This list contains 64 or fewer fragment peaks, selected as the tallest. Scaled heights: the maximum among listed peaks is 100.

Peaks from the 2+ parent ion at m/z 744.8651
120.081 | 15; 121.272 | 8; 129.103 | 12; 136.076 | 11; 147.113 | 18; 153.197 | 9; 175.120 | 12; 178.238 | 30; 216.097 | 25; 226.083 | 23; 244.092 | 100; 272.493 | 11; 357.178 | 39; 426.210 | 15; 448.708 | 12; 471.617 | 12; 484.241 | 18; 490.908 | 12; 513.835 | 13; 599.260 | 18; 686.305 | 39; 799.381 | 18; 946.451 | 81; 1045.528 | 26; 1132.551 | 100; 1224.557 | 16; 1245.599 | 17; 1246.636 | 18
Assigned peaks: 147.113 (y1+ +K); 484.241 (y4+ +YSS); 599.260 (y5+ +D); 686.305 (y6+ +S); 799.381 (y7+ +I); 946.451 (y8+ +F); 1045.528 (y9+ +V); 1132.551 (y10+ +S); 244.092 (b2+ +NE); 357.178 (b3+ +L); 129.103 (y1-H2O+); 226.083 (b2-H2O+); 216.097 (a2+); 120.081 (imm F); 136.076 (imm Y)
Best candidate: NELSVFISDYSSK
Estimated confidence: 0.99
Alternatives: none close
Mods: none; Elemental formula: C66H101N15O24; Precursor error: +0.8 ppm; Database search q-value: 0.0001; Source protein: Uncharacterized protein LOC113494787 (LOC113494787, A0A7E5VL76); Observed mass: 1487.716 Da; Order not shown by the fragments: N1-E2, Y10-S12

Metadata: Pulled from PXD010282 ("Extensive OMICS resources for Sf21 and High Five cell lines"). Organisms in this study: Spodoptera frugiperda and Trichoplusia ni. Experimental condition: strain: High Five; material: cells; extract: tryptic peptides, high pH reversed-phase prefractionated; method: MaxQuant Andromeda peak list, HCD FTMS. Cleaved with trypsin. Processing: isotope clusters collapsed and converted to charge 1; other peaks left as measured.